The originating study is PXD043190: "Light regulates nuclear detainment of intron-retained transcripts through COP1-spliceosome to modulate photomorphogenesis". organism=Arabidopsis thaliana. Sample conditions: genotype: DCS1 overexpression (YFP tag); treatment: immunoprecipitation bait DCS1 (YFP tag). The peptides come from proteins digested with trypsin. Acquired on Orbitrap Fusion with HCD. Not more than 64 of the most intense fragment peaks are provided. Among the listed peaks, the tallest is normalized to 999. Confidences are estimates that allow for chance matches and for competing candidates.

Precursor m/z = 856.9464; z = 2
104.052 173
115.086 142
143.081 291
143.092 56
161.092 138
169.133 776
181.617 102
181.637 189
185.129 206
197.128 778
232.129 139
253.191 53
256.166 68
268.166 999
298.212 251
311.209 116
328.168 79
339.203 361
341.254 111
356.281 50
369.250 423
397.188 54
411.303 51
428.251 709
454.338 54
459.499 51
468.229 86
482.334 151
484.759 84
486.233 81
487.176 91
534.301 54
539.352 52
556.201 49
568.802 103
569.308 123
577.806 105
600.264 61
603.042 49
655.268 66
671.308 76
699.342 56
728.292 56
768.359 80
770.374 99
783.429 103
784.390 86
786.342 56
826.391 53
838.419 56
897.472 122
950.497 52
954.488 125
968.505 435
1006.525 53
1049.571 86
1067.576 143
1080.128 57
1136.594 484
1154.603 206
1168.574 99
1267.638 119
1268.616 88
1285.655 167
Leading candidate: LALALGDENAVSMPVAAA
Confidence: near certain, 99%
Alternative assignments: none
Modifications: none; Chemical formula: C74H125N19O25S; Precursor error: -1.9 ppm; Explained intensity: 74%; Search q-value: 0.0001; Termini: one end was not made by the enzyme; Order taken from the database: L1-A2, D7-E8, P14-V15
Ions assigned:
M immonium 104.052
y2-H2O 143.081
y2 161.092
internal-PV-CO 169.133
b2 185.129
internal-PV 197.128
y3 232.129
internal-ALA 256.166
internal-PVA 268.166
b3 298.212
internal-MPV 328.168
internal-PVAA 339.203
a4 341.254
b4 369.250
y5 428.251
a5 454.338
b5 482.334
b6 539.352
b8 783.429
b9 897.472
b10-H2O 950.497
b10 968.505
b11-H2O 1049.571
b11 1067.576
b12-H2O 1136.594
b12 1154.603
b13-H2O 1267.638
b13-NH3 1268.616
b13 1285.655